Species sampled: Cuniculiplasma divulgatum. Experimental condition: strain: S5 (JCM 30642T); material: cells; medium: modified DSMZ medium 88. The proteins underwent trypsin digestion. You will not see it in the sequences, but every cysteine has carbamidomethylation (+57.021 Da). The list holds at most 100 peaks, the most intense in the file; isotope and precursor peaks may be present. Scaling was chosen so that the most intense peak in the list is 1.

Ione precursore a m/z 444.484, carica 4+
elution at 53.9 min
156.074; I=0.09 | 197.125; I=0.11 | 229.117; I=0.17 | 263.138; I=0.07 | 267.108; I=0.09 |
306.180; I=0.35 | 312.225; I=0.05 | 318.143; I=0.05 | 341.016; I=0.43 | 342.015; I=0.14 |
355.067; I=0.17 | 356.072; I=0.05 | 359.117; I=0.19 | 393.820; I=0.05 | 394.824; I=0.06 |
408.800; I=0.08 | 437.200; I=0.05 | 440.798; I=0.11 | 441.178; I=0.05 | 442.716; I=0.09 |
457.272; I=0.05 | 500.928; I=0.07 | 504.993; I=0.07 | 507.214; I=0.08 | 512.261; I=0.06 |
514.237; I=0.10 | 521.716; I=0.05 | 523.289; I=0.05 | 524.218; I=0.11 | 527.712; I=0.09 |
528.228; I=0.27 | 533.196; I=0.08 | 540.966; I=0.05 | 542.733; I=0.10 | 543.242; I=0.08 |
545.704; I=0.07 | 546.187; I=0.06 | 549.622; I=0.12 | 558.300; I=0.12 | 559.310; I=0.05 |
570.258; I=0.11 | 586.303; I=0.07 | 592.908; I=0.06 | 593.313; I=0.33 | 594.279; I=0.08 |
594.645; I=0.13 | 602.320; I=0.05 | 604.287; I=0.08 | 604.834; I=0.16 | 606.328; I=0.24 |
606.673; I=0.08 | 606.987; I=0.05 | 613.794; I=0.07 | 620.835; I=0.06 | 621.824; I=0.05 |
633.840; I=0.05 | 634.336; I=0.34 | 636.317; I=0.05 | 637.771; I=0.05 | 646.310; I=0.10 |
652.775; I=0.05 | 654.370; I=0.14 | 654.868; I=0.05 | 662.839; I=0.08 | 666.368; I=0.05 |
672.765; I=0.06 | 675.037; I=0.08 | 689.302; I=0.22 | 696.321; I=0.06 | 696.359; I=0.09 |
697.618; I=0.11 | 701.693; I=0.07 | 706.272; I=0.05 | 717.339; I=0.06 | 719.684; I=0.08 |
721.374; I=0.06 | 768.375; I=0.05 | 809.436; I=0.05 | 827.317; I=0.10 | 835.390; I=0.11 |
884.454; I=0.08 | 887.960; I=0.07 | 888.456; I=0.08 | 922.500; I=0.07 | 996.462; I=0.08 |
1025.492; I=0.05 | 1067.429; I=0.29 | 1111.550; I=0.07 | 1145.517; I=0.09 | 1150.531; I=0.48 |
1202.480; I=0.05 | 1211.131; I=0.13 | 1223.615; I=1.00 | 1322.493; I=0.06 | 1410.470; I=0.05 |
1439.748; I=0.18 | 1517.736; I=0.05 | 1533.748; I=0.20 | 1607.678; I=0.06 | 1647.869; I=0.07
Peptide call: LKESEIEHIVETGYK (confidence 60%)
Observed mass: 1773.907 Da
Assignments: 586.303 is y10-17(2+), 696.359 is y6, 809.436 is y7, 887.960 is precursor(2+), 888.456 is precursor(2+) isotope, 1533.748 is y13